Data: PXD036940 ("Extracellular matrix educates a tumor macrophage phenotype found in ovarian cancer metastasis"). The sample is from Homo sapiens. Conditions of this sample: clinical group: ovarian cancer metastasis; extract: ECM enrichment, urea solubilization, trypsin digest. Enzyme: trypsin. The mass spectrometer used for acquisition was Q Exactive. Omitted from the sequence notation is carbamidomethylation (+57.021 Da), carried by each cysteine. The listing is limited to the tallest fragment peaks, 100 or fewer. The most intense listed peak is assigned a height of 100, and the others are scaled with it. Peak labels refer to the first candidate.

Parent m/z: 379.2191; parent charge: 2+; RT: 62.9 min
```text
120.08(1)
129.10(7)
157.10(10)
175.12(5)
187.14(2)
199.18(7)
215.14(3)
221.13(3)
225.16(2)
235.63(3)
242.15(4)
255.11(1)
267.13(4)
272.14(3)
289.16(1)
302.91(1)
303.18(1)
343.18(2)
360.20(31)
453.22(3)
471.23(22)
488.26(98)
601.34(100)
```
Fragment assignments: 175.12 (y1 +R); 289.16 (y2 +N); 360.20 (y3 +A); 488.26 (y4 +Q); 601.34 (y5 +L); 157.10 (b2 +VG); 272.14 (y2-17); 343.18 (y3-17); 471.23 (y4-17); 129.10 (a2); 242.15 (int LQ)
Possible sequences:
1. VGLQANR	99%
Chemical formula: C31H56N12O10
Calculated mass: 756.4242 Da
Intensity explained: 90%
Source protein: Mitochondrial 2-oxodicarboxylate carrier (SLC25A21, Q9BQT8)
Neutral mass: 756.424 Da
Order not fixed by the main ion series: V1-G2